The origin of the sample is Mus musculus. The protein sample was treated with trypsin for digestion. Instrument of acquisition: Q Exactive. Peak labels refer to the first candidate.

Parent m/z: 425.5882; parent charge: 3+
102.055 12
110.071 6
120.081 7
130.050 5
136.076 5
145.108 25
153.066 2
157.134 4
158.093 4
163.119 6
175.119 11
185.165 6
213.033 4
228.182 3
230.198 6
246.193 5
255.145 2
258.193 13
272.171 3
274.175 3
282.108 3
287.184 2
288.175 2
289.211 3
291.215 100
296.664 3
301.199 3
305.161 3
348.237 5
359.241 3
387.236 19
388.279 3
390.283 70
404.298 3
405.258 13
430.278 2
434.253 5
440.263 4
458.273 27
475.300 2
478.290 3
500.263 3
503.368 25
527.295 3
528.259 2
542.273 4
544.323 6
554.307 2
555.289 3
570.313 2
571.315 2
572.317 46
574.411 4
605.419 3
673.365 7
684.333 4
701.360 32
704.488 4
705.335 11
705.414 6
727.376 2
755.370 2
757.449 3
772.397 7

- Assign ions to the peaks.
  [(291.215, "y1"), (390.283, "y2"), (503.368, "y3"), (574.411, "y4"), (258.193, "b1"), (387.236, "b2"), (458.273, "b3"), (572.317, "b4"), (701.360, "b5"), (772.397, "b6"), (440.263, "b3-H2O"), (554.307, "b4-H2O"), (555.289, "b4-NH3"), (684.333, "b5-NH3"), (755.370, "b6-NH3"), (230.198, "a1"), (359.241, "a2"), (430.278, "a3"), (544.323, "a4"), (673.365, "a5"), (102.055, "imm. E"), (145.108, "intact tag")]

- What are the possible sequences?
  {"[iTRAQ4plex]-IEANEALVK[iTRAQ4plex]": "99%"}